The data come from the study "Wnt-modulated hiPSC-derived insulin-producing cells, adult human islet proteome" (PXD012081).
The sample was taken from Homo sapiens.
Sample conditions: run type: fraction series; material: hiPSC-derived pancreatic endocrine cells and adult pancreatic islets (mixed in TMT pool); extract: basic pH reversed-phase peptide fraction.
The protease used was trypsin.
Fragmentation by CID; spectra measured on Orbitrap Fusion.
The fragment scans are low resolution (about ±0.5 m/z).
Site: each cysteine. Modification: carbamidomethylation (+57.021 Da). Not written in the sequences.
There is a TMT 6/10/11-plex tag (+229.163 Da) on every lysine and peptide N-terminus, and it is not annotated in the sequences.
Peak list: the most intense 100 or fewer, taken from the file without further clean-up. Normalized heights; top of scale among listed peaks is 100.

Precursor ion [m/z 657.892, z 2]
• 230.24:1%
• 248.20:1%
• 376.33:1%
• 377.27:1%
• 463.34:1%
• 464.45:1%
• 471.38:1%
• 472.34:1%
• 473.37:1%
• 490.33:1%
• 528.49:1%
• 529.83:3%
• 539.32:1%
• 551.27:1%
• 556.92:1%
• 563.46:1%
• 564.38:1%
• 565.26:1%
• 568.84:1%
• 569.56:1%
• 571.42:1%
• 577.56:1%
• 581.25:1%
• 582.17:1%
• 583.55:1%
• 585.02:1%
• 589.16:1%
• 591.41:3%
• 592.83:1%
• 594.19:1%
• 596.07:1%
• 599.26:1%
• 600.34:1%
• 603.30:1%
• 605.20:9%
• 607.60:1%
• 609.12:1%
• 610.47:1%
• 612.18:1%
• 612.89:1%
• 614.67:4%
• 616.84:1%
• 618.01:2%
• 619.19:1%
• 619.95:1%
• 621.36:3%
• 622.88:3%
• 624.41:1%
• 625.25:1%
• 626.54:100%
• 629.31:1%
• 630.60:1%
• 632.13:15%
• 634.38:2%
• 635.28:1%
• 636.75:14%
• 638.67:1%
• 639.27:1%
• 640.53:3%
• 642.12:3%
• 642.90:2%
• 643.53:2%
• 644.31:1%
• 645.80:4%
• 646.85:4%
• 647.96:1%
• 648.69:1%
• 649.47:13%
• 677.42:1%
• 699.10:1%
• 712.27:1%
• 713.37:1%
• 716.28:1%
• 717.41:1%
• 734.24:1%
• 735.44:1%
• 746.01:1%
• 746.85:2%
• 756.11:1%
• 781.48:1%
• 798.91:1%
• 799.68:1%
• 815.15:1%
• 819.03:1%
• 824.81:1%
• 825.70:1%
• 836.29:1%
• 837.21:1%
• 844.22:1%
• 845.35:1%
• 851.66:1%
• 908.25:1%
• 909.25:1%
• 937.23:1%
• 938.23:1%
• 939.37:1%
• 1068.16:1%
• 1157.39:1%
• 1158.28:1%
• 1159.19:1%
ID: M(ox)LLLQPQAR
Match confidence: fairly high
Monoisotopic mass: 1313.7692 Da
Intensity explained: 0%
Bond coverage: 0 of 8
Protein match: Semaphorin-4B (SEMA4B, Q9NPR2)
Location: 437-445
Taxon: Homo sapiens
Peak annotations: no ion series assigned